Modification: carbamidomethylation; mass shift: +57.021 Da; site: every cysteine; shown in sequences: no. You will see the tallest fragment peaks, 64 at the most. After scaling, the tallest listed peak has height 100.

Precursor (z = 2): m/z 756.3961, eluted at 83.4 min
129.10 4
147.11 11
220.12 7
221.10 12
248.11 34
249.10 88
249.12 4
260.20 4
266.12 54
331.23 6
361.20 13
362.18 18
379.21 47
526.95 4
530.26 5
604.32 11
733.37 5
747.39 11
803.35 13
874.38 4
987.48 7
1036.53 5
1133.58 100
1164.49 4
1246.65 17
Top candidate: QHLPGFVESADALK 99%
Elemental formula: C68H106N18O21
Theoretical neutral mass: 1510.7780 Da
Precursor error: -0.2 ppm
Intensity explained: 85%
Backbone bonds with an ion: 8 of 13
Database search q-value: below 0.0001
Species: Chlamydomonas reinhardtii
Measured neutral mass: 1510.778 Da
Fragment matches:
129.10	y1-H2O
147.11	y1
248.11	b2-H2O
249.10	b2-NH3
260.20	y2
266.12	b2
331.23	y3
361.20	b3-H2O
362.18	b3-NH3
379.21	b3
530.26	internal PGFVE
604.32	y6
733.37	y7
747.39	p-H2O^2
1036.53	y10
1133.58	y11

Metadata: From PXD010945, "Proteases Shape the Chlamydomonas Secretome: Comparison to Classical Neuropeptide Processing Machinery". The sample originates from Chlamydomonas reinhardtii. Sample conditions: material: soluble secretome of mating gametes; extract: SDS-PAGE gel slice, tryptic digest. enzyme=trypsin. MS used: Orbitrap Fusion.